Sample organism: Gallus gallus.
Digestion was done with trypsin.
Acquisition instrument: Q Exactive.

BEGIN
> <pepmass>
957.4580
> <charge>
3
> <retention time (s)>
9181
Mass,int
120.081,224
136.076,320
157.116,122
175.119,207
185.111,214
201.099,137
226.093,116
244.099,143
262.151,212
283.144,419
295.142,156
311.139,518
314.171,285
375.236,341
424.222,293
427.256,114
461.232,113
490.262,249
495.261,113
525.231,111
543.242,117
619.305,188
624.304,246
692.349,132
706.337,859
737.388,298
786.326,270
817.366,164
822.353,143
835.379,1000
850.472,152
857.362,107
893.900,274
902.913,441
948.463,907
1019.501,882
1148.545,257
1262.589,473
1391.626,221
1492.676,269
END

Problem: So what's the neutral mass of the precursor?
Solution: From (m/z − 1.00728) × 3 we get 2869.352 Da.

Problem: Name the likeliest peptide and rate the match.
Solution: YFLAELLSEPSQTENEALESEDLSR (99%)

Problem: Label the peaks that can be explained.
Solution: 175.119 [y1+], 262.151 [y2+], 375.236 [y3+], 490.262 [y4+], 619.305 [y5+], 706.337 [y6+], 835.379 [y7+], 948.463 [y8+], 1019.501 [y9+], 1148.545 [y10+], 1262.589 [y11+], 1391.626 [y12+], 1492.676 [y13+], 902.913 [y16++], 311.139 [b2+], 424.222 [b3+], 495.261 [b4+], 624.304 [b5+], 737.388 [b6+], 850.472 [b7+], 817.366 [y7-H2O+], 283.144 [a2+], 314.171 [LAE internal], 427.256 [LAEL internal], 543.242 [PSQTE internal], 120.081 [immonium F], 136.076 [immonium Y]

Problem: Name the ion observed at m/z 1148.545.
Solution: m/z 1148.545 is identified as y10+, representing the last 10 residues (EALESEDLSR), charge 1+.

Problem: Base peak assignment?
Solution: m/z 835.379 = y7+; the last 7 residues (ESEDLSR), charge 1+.